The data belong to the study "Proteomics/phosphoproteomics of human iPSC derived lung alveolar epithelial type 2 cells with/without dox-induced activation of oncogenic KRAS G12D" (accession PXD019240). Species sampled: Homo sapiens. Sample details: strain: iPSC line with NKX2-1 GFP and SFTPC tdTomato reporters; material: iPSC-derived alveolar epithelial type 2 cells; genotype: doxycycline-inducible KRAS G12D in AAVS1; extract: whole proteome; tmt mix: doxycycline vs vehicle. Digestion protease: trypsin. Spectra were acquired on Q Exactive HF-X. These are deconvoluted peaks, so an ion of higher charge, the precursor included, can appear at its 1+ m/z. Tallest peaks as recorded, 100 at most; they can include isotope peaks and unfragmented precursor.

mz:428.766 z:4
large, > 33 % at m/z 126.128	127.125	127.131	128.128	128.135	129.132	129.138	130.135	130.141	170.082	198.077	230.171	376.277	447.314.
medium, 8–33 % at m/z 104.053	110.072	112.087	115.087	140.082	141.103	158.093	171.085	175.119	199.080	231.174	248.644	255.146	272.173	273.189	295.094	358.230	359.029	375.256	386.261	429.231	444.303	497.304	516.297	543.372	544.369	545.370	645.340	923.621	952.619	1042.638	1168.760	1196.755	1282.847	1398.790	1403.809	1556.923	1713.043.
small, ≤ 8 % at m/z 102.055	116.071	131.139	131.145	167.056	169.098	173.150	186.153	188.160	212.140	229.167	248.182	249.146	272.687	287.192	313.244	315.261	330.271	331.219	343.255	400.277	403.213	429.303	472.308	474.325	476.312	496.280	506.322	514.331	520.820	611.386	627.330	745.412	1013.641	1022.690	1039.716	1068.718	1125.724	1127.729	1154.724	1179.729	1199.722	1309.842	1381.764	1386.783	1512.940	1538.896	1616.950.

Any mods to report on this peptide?
Yes. Reportable: a TMT 6/10/11-plex tag on the N-terminus and a TMT 6/10/11-plex tag on K4.

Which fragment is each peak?
175.12 (y1) | 272.17 (y2) | 403.21 (y3) | 516.30 (y4) | 645.34 (y5) | 358.23 (b1) | 514.33 (b2) | 611.39 (b3) | 1196.76 (b6) | 1309.84 (b7) | 158.09 (y1-NH3) | 255.15 (y2-NH3) | 627.33 (y5-H2O) | 497.30 (b2-NH3) | 476.31 (b4-NH3²⁺) | 1179.73 (b6-NH3) | 1168.76 (a6) | 102.06 (Imm-E) | 104.05 (Imm-M) | 112.09 (Imm-R-NH3) | 230.17 (tag ion) | 126.13 (tag reporter) | 127.13 (tag reporter) | 127.13 (tag reporter) | 128.13 (tag reporter) | 128.14 (tag reporter) | 129.13 (tag reporter) | 129.14 (tag reporter) | 130.14 (tag reporter) | 130.14 (tag reporter) | 131.14 (tag reporter) | 131.15 (tag reporter) | 231.17 (tag ion 13C)

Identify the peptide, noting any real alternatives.
[TMT6plex]-QRPK[TMT6plex]VELMPR
Assignment confidence: high, 99%

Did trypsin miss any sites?
Yes; the enzyme missed 1, after K4.

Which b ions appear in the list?
b1, b2, b3, b6 and b7.